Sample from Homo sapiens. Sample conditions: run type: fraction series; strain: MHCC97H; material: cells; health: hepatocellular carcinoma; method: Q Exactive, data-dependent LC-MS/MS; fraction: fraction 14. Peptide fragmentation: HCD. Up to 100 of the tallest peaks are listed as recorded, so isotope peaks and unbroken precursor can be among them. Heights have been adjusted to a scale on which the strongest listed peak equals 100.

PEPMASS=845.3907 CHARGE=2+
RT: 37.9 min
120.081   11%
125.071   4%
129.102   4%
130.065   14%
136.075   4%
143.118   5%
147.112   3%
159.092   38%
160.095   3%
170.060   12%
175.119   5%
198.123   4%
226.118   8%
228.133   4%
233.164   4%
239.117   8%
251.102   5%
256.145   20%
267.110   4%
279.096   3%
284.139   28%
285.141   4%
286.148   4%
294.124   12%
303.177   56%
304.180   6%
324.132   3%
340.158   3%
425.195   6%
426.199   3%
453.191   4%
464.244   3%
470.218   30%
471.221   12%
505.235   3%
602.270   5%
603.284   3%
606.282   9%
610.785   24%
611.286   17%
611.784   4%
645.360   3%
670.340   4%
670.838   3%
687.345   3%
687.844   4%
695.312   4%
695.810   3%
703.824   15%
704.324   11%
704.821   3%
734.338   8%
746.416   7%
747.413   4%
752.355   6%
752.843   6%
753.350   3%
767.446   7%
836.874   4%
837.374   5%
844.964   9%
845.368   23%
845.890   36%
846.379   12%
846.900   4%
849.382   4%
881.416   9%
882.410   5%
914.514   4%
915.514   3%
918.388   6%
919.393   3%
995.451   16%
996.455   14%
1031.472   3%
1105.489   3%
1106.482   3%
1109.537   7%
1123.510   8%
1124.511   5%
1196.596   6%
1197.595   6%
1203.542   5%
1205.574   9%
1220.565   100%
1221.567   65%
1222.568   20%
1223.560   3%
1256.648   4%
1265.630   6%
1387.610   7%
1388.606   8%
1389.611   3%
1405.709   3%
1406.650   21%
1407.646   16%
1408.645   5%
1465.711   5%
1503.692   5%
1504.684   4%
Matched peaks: y1 175.119 | y2 303.177 | y4 505.235 | y5 606.282 | y6 734.338 | y7 881.416 | y8 995.451 | y9 1123.510 | y10 1220.565 | y10++ 610.785 | y11 1406.650 | y11++ 703.824 | y12 1503.692 | y12++ 752.355 | b2 284.139 | b3 470.218 | b11 1387.610 | y2-NH3 286.148 | y10-NH3 1203.542 | y10-NH3++ 602.270 | y11-NH3++ 695.312 | a2 256.145 | prec-NH3++ 836.874 | internal PQ-CO 198.123 | internal PQ 226.118 | internal PQN 340.158 | imm F 120.081 | imm W 159.092 | imm W M+1 160.095 | b2 M+1 285.141 | y2 M+1 304.180 | b3 M+1 471.221 | y10++ M+1 611.286 | y10++ M+2 611.784 | y11-NH3++ M+1 695.810 | y11++ M+1 704.324 | y11++ M+2 704.821 | prec-NH3++ M+1 837.374 | y8 M+1 996.455 | y9 M+1 1124.511 | y10 M+1 1221.567 | y10 M+2 1222.568 | b11 M+1 1388.606 | b11 M+2 1389.611 | y11 M+1 1407.646 | y11 M+2 1408.645 | y12 M+1 1504.684
Top hit: WPWPQNFQTSDQR, probability 0.99
Modified residues: none; Chemical formula: C77H104N22O22; Monoisotopic mass: 1688.7696 Da; Mass error: -1.6 ppm; Matched intensity: 68%; Bond coverage: 11 of 12; Protein: Beta-hexosaminidase subunit alpha (HEXA, P06865); Protein positions: 24-36; Species: Homo sapiens